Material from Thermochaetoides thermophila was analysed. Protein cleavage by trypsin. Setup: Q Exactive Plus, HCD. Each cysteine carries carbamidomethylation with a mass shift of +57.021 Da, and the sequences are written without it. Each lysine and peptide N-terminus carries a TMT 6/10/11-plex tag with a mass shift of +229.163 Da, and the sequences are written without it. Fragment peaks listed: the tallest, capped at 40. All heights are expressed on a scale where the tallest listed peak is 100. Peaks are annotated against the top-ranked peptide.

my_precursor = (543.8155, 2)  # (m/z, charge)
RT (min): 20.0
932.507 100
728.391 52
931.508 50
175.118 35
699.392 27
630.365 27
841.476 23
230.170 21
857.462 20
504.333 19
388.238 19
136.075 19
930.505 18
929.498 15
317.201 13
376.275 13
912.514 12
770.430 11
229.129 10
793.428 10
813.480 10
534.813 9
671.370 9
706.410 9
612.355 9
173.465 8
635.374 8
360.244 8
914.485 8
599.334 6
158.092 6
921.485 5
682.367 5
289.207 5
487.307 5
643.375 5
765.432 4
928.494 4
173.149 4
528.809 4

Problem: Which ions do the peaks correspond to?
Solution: 175.12 [y1 +R] | 699.39 [y6] | 770.43 [y7 +A] | 317.20 [b1 +S] | 388.24 [b2 +A] | 671.37 [b4 +PW] | 728.39 [b5 +G] | 841.48 [b6 +L] | 912.51 [b7 +A] | 158.09 [y1-NH3] | 229.13 [y2-NH3] | 682.37 [y6-NH3] | 289.21 [a1] | 360.24 [a2] | 643.38 [a4] | 813.48 [a6] | 534.81 [precursor-H2O^2] | 230.17 [cleaved tag]

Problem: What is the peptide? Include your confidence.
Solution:
* SAPWGLAR	firm
Looks chimeric with: LAESYQAMQK/3 at m/z 542.97, with 376.28 [y1] | 504.33 [y2] | 630.37 [b4] | 635.37 [y3] | 706.41 [y4] | 793.43 [b5] | 921.49 [b6]